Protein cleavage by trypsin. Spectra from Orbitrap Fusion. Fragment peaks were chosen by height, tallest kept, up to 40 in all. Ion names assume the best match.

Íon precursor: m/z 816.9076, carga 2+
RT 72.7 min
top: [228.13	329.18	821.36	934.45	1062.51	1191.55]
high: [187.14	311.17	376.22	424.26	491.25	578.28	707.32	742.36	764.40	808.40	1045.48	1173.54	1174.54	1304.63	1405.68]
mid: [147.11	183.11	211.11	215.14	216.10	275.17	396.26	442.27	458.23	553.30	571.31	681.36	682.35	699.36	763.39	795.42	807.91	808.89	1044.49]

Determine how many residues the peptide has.
Residues: 14.

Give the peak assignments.
- y1, 147.11
- y2, 275.17
- y3, 376.22
- y4, 491.25
- y5, 578.28
- y6, 707.32
- y7, 821.36
- y8, 934.45
- y9, 1062.51
- y10, 1191.55
- y11, 1304.63
- y12, 1405.68
- b2, 228.13
- b3, 329.18
- b4, 442.27
- b5, 571.31
- b6, 699.36
- y9-H2O, 1044.49
- y9-NH3, 1045.48
- y10-H2O, 1173.54
- b2-NH3, 211.11
- b3-H2O, 311.17
- b4-H2O, 424.26
- b5-H2O, 553.30
- b6-H2O, 681.36
- b6-NH3, 682.35
- b7-NH3, 795.42
- parent-H2O^2+, 807.91
- parent-NH3^2+, 808.40
- TL-CO internal, 187.14
- TL internal, 215.14
- NT internal, 216.10
- NTLE internal, 458.23
- y10-H2O iso1, 1174.54

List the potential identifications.
1. LNTLEQLNESDTQK (prob. 99%)

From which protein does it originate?
M28 family peptidase (GPL26_04560, A0A3E2VTL2, Enterocloster citroniae), residues 477 to 490; the same sequence is also encoded elsewhere (other genes: 1).

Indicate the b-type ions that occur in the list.
b2, b3, b4, b5 and b6.